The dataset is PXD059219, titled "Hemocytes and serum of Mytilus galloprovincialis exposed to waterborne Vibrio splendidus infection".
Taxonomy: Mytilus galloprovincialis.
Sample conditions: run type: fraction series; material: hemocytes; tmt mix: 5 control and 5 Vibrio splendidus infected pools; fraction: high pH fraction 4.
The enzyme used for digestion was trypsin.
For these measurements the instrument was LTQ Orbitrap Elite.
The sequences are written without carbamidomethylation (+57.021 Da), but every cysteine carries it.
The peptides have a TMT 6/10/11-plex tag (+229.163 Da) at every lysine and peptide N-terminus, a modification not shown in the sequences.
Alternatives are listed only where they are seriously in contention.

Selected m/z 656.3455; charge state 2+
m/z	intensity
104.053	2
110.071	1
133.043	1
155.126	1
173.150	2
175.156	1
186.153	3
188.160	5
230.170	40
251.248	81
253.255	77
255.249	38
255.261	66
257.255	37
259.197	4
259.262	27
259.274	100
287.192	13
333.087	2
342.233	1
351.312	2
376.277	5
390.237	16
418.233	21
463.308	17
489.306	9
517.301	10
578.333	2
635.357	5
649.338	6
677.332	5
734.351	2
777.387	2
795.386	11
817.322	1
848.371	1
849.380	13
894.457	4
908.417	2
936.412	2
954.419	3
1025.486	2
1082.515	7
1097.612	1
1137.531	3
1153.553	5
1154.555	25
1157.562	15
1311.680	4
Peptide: GMVCGDSK [very strong, 99%]
Modified residues: only the fixed ones | Elemental formula: C48[13C]8H96N12[15N]2O17S2 | Theoretical neutral mass: 1310.6728 Da | Matched intensity: 28% | Cleavages seen: 7 of 7 | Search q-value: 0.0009 | From protein: Elongation factor 1-alpha (EF1-alpha, Q6BD10) | Neutral mass: 1310.676 Da
Marked peaks:
- tag ion, 230.170
- b2, 418.233
- y2, 463.308
- a2, 390.237
- b6, 849.380
- b1, 287.192
- y5, 795.386
- b3, 517.301
- a3, 489.306
- a4, 649.338
- y1, 376.277
- y4, 635.357
- b4, 677.332
- y6, 894.457
- a1, 259.197
- precursor, 1311.680
- y3, 578.333
- b5, 734.351
- a7, 908.417
- immonium M, 104.053
- internal CGD, 333.087
- b7, 936.412
- immonium C(cam), 133.043